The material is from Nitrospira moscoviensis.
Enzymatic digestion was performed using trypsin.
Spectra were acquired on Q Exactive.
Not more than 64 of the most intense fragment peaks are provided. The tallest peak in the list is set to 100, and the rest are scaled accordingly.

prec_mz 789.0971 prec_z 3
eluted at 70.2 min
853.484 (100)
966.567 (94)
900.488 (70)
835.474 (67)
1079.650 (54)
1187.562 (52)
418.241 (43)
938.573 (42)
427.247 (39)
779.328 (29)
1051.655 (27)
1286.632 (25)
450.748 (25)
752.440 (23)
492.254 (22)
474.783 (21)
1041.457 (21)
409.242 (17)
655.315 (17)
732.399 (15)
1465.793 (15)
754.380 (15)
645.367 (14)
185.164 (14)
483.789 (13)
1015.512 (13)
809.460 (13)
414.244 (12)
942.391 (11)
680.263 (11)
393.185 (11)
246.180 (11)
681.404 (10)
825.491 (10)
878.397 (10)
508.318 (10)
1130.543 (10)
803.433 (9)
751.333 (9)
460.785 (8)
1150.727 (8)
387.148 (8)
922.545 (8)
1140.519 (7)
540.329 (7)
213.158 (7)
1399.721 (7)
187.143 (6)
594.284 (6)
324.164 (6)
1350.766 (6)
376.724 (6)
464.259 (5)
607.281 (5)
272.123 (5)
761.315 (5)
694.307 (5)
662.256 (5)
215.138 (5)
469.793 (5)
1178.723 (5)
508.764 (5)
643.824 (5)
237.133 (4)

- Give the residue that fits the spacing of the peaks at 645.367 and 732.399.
  The step is 87.032; serine (S) has residue mass 87.032 and matches it.

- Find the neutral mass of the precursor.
  Subtract 1.00728 from the m/z and multiply the result by 3: 2364.269 Da.

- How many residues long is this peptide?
  23 residues.

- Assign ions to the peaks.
  185.16	internal LV-CO
187.14	internal TI-CO
213.16	internal LV
215.14	internal TI
237.13	internal HV
246.18	y2
272.12	internal VGD
324.16	internal SHV
376.72	b8++
387.15	internal VGDD
393.19	internal PASH
409.24	y3
414.24	b4
418.24	b9-H2O++
427.25	b9++
450.75	y8++
474.78	b10-H2O++
483.79	b10++
492.25	internal PASHV
540.33	b11++
594.28	y11++
643.82	y12++
645.37	y5
655.32	internal PASHVY
681.40	b7
732.40	y6
752.44	b8
803.43	y7
825.49	a9
835.47	b9-H2O
853.48	b9
900.49	y8
938.57	a10
966.57	b10
1015.51	y9
1051.66	a11
1079.65	b11
1130.54	y10
1150.73	a12
1178.72	b12
1187.56	y11
1286.63	y12
1350.77	b14
1399.72	y13
1465.79	b15

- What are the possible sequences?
  SGIRPGLATILVGDDPASHVYVK (prob. 99%)

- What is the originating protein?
  Bifunctional protein FolD (folD, A0A0K2G8C4), residues 30 to 52.